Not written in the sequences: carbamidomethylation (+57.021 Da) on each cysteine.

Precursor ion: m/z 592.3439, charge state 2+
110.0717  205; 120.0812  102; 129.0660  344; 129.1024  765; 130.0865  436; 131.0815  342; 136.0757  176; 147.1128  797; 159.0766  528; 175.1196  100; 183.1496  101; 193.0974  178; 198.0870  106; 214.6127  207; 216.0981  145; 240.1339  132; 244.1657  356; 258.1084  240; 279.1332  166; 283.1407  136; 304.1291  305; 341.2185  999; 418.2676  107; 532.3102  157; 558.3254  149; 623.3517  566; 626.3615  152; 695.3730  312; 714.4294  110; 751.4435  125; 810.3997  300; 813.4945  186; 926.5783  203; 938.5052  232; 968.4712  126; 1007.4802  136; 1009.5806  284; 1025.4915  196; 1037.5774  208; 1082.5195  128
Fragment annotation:
| m/z | ion |
|---|---|
| 147.1128 | y1 |
| 558.3254 | y6 |
| 714.4294 | y7 |
| 813.4945 | y8 |
| 926.5783 | y9 |
| 129.0660 | b2 |
| 258.1084 | b3 |
| 626.3615 | b6 |
| 938.5052 | b10 |
| 1037.5774 | b11 |
| 129.1024 | y1-H2O |
| 130.0865 | y1-NH3 |
| 1009.5806 | a11 |
| 198.0870 | internal GAS-H2O |
| 216.0981 | internal GAS |
Candidate: GAELVRPGASVK
Probability: 99%
Molecular formula: C51H90N16O16 | Intensity explained: 41% | Backbone bonds with an ion: 7 of 11 | Precursor neutral mass: 1182.673 Da

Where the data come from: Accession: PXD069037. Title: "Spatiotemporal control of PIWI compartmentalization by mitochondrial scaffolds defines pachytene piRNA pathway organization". Sample: Mus musculus. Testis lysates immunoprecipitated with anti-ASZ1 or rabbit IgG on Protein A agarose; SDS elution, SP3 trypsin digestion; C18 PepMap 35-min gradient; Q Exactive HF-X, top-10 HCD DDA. Sample conditions: material: testis; genotype: wild type; time: adult; extract: immunoprecipitate. The digest was prepared with trypsin. Peaks come from MaxQuant's processed lists, in which most multiply charged fragments are given as 1+.